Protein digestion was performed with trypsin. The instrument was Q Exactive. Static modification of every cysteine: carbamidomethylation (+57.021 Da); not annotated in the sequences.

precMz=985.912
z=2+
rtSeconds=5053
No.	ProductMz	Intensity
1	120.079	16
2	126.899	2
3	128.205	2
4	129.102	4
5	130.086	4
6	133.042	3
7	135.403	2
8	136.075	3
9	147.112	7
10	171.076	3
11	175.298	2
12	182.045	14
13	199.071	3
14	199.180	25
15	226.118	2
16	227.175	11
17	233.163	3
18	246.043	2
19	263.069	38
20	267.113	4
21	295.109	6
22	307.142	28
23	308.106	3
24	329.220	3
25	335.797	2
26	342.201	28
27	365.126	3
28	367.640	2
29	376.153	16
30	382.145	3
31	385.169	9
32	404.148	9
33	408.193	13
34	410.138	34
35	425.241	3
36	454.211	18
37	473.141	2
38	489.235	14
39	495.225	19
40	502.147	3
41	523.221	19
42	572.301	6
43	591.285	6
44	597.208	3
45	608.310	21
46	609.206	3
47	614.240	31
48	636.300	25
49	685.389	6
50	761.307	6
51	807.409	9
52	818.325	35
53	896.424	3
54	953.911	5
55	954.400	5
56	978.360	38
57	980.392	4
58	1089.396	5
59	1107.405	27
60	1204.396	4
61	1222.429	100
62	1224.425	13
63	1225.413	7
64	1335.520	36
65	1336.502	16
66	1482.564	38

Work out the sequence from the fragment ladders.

Precursor m/z 985.912 at 2+ works out to 1969.809 Da neutral mass.

Beginning at water plus a proton (19.018), read the y ions from the C-terminus:
y1 147.112: +128.094 = K
y2 307.142: +160.030 = C(+57.02)
y3 454.211: +147.069 = F
y4 614.240: +160.029 = C(+57.02)
y5 761.307: +147.067 = F
y6 818.325: +57.018 = G
y7 978.360: +160.035 = C(+57.02)
y8 1107.405: +129.045 = E
y9 1222.429: +115.024 = D
y10 1335.520: +113.091 = L/I
From the end of the y ladder to the whole peptide (MH+): 635.30 = residues not identified by this step

b series from the N-terminal end, starting value H+ (1.007):
b2 227.175: +226.168 = maybe L/I + L/I
b3 342.201: +115.026 = D
b4 489.235: +147.034 = M(+15.99)
b5 636.300: +147.065 = F

Reading, N- to C-terminus: <226.168>DM[Oxidation]FLDECGFCFCK (unresolved stretches are given as masses). L is written for L/I.

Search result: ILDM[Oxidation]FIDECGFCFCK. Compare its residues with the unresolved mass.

Gap 226.168 -> IL (226.168)
Calculated mass 1969.808 Da; observed 1969.809 Da.

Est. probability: 0.99
Interpreted peaks:
imm. F	120.079
y1-H2O+	129.102
y1-NH3+	130.086
imm. C(cam)	133.042
y1+	147.112
a2+	199.180
b2+	227.175
int. DM[Oxidation]	263.069
int. M[Oxidation]F-CO	267.113
int. M[Oxidation]F	295.109
y2+	307.142
int. FC	308.106
b3+	342.201
int. CGF	365.126
int. LDM[Oxidation]	376.153
int. M[Oxidation]FI	408.193
int. DM[Oxidation]F	410.138
b4-CH4SO+	425.241
y3+	454.211
b4+	489.235
int. LDM[Oxidation]F	523.221
y4-NH3+	597.208
a5+	608.310
y4+	614.240
b5+	636.300
b6-CH4SO+	685.389
y5+	761.307
y6+	818.325
p-CH4SO++	953.911
y7+	978.360
y8-H2O+	1089.396
y8+	1107.405
y9+	1222.429
y10+	1335.520